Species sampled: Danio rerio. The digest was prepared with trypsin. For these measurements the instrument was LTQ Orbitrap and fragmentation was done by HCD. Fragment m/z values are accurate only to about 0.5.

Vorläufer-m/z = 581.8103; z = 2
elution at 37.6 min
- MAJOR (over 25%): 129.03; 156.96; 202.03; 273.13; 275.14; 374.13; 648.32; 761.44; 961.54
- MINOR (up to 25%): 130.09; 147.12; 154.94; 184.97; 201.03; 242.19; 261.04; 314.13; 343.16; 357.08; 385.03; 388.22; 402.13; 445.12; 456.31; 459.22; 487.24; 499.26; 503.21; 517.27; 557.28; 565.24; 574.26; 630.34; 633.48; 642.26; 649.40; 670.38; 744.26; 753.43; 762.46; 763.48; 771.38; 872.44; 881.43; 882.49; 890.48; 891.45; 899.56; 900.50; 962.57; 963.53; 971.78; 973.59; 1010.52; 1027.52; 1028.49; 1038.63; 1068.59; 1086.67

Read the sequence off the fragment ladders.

From precursor m/z 581.8103 and charge 2+, the neutral mass comes to 1161.606 Da.

y ions, from the C-terminus, starting at water plus a proton (19.018):
y1 147.12: +128.10 = K/Q
y2 275.14: +128.02 = K/Q
y3 388.22: +113.08 = L/I
y4 517.27: +129.05 = E
y5 648.32: +131.05 = M
y6 761.44: +113.12 = L/I
y7 890.48: +129.04 = E
y8 961.54: +71.06 = A
Last y ion to whole peptide (MH+): 201.07 = tentatively N + S, order unknown

With a proton (1.007) as the starting point, the b ladder from the N-terminus reads:
b2 202.03: +201.02 = tentatively N + S, order unknown
b3 273.13: +71.10 = A
b4 402.13: +129.00 = E

That gives (201.02 Da)AELMEL(K/Q)(K/Q); these steps do not settle the rest. Any L could be I.

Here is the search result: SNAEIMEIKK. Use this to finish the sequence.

201.02: SN, 201.075 by calculation
Calculated mass 1161.606 Da; observed 1161.606 Da.

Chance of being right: 99%
Peak annotations:
129.03 → y1-H2O
147.12 → y1
184.97 → b2-NH3
202.03 → b2
273.13 → b3
275.14 → y2
374.13 → a4
385.03 → b4-NH3
388.22 → y3
402.13 → b4
487.24 → a5
499.26 → y4-H2O
517.27 → y4
630.34 → y5-H2O
648.32 → y5
649.40 → y5 isotope
761.44 → y6
762.46 → y6 isotope
872.44 → y7-H2O
890.48 → y7
891.45 → y7 isotope
961.54 → y8
962.57 → y8 isotope